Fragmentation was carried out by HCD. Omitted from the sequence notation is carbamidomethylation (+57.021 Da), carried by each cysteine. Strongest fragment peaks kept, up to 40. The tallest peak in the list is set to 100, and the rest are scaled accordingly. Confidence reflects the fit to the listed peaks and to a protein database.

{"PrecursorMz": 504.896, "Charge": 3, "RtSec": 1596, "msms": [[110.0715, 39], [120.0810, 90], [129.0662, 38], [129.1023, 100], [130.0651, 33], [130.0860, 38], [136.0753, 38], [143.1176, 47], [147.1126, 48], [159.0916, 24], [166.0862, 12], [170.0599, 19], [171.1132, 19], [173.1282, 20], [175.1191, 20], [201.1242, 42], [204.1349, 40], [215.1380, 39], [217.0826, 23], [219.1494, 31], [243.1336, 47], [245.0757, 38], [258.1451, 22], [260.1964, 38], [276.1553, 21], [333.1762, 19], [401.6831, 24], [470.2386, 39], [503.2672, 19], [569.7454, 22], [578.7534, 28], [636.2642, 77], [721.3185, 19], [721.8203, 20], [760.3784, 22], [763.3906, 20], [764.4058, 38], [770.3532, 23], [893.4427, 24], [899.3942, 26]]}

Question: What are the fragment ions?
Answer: 147.11 = y1, 204.13 = y2, 333.18 = y3, 470.24 = y4, 770.35 = y6, 899.39 = y7, 578.75 = y9++, 636.26 = y10++, 721.32 = y12++, 129.07 = b2, 129.10 = y1-H2O, 130.09 = y1-NH3, 569.75 = y9-H2O++, 110.07 = imm(H), 159.09 = imm(W), 721.82 = y12++ 13C

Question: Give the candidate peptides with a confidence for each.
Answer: AGIDEQENWHEGK
ID confidence: firm

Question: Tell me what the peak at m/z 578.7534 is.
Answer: mz=578.7534; ion=y9++; description=the last 9 residues (EQENWHEGK), charge 2+

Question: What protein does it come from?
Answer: Cytosol aminopeptidase (LAP3, P28838), residues 106 to 118.

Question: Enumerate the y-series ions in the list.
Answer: y1, y2, y3, y4, y6, y7, y9, y10 and y12.

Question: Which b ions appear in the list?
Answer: b2.